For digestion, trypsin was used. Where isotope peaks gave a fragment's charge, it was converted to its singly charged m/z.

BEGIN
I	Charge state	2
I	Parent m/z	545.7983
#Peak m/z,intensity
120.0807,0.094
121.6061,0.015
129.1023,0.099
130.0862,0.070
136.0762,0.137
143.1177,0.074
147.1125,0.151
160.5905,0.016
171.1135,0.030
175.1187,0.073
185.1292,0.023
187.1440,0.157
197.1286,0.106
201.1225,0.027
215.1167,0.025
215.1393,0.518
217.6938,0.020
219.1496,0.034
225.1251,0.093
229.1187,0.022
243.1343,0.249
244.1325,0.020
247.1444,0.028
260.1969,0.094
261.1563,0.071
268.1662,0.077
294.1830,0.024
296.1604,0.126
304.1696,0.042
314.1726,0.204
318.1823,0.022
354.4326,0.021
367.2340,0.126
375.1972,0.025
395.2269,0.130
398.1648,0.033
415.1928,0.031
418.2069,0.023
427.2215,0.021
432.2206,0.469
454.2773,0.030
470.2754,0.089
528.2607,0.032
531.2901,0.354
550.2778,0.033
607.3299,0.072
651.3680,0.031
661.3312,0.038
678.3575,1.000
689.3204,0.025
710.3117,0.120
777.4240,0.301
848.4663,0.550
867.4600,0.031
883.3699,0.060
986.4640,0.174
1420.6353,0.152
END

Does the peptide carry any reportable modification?
No, there is none to report.

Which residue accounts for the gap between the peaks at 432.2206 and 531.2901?
The step is 99.0695; valine (V) has residue mass 99.0684 and matches it.

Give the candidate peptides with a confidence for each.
{"ELAVFVGNNK": "high, 99%"}

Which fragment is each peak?
ion	m/z
y1	147.1125
y2	261.1563
y3	375.1972
y4	432.2206
y5	531.2901
y6	678.3575
y7	777.4240
y8	848.4663
b2	243.1343
b3	314.1726
y1-H2O	129.1023
y1-NH3	130.0862
y2-NH3	244.1325
y4-NH3	415.1928
y6-NH3	661.3312
b2-H2O	225.1251
b3-H2O	296.1604
b4-H2O	395.2269
a2	215.1393
AV-CO internal	143.1177
AV internal	171.1135
LA internal	185.1292
VF-CO internal	219.1496
VF internal	247.1444
AVF internal	318.1823
FVGN internal	418.2069
F immonium	120.0807

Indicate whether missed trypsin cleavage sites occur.
There are none.

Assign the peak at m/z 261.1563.
The peak at m/z 261.1563 is y2: the last 2 residues (NK), charge 1+.

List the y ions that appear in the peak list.
y1, y2, y3, y4, y5, y6, y7 and y8.